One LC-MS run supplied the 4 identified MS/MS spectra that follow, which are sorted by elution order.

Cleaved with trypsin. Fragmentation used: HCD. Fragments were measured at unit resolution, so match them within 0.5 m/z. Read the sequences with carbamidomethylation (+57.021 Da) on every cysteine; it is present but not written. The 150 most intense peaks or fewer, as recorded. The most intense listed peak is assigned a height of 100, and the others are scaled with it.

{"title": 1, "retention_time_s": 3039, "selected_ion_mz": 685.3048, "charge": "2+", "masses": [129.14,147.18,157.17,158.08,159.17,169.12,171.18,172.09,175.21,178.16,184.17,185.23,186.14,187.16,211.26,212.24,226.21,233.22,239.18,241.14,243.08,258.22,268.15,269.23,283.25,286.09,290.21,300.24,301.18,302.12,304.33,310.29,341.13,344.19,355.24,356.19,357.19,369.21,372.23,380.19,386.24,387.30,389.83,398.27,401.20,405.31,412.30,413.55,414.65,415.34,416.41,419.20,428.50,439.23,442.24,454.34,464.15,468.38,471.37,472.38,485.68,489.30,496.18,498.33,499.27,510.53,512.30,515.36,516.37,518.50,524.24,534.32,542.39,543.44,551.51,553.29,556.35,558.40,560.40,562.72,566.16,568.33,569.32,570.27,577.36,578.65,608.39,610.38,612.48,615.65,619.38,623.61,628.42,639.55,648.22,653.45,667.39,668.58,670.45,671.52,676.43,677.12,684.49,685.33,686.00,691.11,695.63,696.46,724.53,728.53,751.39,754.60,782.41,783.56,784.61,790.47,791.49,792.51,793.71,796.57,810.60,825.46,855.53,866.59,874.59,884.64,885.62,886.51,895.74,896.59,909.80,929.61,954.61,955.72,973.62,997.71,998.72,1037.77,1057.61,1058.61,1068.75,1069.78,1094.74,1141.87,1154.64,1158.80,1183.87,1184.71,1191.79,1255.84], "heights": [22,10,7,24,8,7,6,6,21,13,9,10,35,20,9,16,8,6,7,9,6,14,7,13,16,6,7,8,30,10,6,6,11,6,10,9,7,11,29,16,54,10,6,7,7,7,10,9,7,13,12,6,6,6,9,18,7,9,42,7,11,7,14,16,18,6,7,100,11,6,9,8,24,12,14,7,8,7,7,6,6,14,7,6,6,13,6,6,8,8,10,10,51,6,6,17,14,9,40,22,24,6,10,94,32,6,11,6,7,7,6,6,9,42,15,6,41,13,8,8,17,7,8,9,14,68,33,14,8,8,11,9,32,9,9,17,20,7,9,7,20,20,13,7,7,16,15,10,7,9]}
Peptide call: GGGEDYYIPQDR (confidence 0.99)
Molecular formula: C59H84N16O22; Protein: Ribonuclease R (rnr, Q9RXG0); Neutral mass: 1368.595 Da; Order not shown by the fragments: G1-E4, P9-Q10
Annotated peaks:
m/z 515.36: y4
m/z 628.42: y5
m/z 791.49: y6
m/z 954.61: y7
m/z 301.18: b4
m/z 676.43: parent-H2O 2+
m/z 175.21: y1
m/z 498.33: y4-NH3
m/z 283.25: b4-H2O
m/z 792.51: y6 M+1
m/z 516.37: y4 M+1
m/z 955.72: y7 M+1
m/z 855.53: b8
m/z 398.27: b5-H2O
m/z 290.21: y2
m/z 157.17: y1-H2O
m/z 610.38: y5-H2O

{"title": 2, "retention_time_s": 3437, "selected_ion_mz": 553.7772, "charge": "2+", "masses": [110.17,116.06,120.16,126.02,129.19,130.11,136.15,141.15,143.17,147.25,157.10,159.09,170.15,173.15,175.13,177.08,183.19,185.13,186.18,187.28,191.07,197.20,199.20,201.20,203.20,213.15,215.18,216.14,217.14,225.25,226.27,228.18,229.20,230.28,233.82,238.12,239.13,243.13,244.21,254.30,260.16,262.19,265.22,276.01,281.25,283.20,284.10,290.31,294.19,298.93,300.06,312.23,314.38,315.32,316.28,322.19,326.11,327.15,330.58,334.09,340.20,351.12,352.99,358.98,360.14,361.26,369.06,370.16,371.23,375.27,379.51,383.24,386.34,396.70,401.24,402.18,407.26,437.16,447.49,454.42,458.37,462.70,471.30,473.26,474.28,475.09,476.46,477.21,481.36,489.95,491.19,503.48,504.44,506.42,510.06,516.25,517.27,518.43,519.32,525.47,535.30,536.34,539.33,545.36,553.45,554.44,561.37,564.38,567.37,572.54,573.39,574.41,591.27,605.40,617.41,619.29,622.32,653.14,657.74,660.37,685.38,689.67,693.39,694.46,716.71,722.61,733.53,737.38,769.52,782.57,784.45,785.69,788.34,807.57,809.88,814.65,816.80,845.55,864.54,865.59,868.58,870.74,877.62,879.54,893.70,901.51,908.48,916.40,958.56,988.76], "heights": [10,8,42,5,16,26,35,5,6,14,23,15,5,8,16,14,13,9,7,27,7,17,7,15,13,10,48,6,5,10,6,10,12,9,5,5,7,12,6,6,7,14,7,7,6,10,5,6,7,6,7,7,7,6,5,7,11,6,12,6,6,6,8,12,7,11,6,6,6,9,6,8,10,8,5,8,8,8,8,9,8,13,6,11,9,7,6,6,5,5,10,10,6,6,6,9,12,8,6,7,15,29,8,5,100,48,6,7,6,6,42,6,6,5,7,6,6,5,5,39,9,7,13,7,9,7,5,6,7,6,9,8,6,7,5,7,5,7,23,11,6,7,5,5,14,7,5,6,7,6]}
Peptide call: ELGFSPDVSR (confidence 0.99)
Molecular formula: C48H75N13O17; Protein: Signal recognition particle receptor FtsY (ftsY, Q9RS67); Neutral mass: 1105.540 Da; Order not shown by the fragments: E1-L2, G3-F4, P6-D7
Annotated peaks:
m/z 215.18: a2
m/z 120.16: imm F
m/z 573.39: y5
m/z 660.37: y6
m/z 157.10: y1-H2O
m/z 864.54: y8
m/z 175.13: y1
m/z 262.19: y2
m/z 243.13: b2
m/z 865.59: y8 M+1
m/z 361.26: y3
m/z 516.25: b5-H2O
m/z 574.41: y5 M+1

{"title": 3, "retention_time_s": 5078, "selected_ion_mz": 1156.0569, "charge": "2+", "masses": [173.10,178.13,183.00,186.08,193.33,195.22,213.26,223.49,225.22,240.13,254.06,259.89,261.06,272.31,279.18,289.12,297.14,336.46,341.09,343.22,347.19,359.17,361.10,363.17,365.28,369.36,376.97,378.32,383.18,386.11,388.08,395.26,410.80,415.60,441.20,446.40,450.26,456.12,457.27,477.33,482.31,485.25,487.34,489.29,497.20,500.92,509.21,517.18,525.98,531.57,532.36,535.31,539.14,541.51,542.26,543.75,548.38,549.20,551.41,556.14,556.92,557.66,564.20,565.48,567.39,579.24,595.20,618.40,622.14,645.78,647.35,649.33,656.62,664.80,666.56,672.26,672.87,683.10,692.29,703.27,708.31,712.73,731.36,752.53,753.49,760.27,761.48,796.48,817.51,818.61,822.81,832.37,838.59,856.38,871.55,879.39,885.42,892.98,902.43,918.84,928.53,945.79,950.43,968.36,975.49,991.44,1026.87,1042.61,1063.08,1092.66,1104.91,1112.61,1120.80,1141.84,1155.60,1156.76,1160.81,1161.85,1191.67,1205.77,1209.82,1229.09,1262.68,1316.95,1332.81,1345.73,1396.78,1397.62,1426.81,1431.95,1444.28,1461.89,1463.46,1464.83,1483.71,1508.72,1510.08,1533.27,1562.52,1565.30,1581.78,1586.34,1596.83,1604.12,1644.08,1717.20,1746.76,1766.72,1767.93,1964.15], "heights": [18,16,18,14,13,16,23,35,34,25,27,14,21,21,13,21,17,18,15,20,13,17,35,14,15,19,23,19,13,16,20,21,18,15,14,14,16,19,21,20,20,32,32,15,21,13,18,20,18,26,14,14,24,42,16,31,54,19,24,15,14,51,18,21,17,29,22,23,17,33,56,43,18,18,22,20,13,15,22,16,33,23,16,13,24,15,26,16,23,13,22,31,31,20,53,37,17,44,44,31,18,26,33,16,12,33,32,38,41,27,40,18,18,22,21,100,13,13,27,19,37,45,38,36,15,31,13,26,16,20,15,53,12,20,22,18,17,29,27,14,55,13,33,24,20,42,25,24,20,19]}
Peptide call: TSDGYALAAEATTNGAGLVADSQK (confidence 0.90)
Molecular formula: C96H155N27O39; Protein: Tetratricopeptide repeat protein (DR_1200, Q9RV30); Neutral mass: 2310.099 Da; Order not shown by the fragments: T1-G4, Y5-A6, A11-T12, T13-A16, D21-K24
Annotated peaks:
m/z 647.35: y6
m/z 548.38: y5
m/z 1461.89: y15
m/z 1717.20: y18
m/z 361.10: b4
m/z 708.31: b7
m/z 761.48: b8-H2O
m/z 1604.12: y17
m/z 817.51: y8
m/z 595.20: b6
m/z 477.33: y4
m/z 343.22: b4-H2O
m/z 549.20: y5 M+1
m/z 567.39: a6
m/z 731.36: y15 2+
m/z 760.27: y7
m/z 1332.81: y14
m/z 818.61: y8 M+1
m/z 1160.81: y12

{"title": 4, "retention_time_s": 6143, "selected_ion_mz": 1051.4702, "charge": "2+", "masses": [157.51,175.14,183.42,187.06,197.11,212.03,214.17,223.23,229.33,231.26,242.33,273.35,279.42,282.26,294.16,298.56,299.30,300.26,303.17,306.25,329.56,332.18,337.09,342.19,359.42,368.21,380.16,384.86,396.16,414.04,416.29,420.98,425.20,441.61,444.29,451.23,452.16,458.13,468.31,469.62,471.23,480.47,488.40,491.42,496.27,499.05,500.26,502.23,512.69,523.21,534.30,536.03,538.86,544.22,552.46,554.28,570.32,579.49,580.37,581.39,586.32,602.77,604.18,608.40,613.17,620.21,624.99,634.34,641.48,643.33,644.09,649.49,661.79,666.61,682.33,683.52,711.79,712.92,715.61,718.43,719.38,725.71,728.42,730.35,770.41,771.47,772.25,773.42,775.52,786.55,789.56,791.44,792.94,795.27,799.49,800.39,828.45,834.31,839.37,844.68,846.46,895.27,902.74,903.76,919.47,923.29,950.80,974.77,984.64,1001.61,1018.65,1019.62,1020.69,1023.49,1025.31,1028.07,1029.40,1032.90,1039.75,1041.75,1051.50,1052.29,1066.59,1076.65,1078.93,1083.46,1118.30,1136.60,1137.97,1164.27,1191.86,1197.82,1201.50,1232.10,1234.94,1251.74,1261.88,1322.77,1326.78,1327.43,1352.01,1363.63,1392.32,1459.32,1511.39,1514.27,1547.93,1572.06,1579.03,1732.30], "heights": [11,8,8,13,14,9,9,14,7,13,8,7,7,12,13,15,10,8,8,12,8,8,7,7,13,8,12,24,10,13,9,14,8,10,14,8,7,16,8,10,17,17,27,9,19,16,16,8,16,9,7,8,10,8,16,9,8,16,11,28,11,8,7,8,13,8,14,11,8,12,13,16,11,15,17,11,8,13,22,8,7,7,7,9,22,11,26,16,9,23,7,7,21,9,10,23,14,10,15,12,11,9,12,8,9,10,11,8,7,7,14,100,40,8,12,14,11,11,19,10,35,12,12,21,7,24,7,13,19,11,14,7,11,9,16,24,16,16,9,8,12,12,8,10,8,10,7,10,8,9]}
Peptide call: (pyro)-QPGDDFEVIVPPEDGYGER (confidence 0.85)
Molecular formula: C93H132N22O34; Protein: Peptidyl-prolyl cis-trans isomerase (DR_2464, Q9RRM4); Neutral mass: 2100.926 Da; Order not shown by the fragments: Q1-D5, V8-I9, P11-D14, Y16-E18
Annotated peaks:
m/z 1019.62: y9
m/z 1020.69: y9 M+1
m/z 581.39: y5
m/z 772.25: b7
m/z 1083.46: b10
m/z 496.27: b5
m/z 773.42: b7 M+1
m/z 1066.59: b10-NH3
m/z 643.33: b6
m/z 175.14: y1
m/z 1579.03: b15
m/z 468.31: a5
m/z 1001.61: y9-H2O
m/z 984.64: b9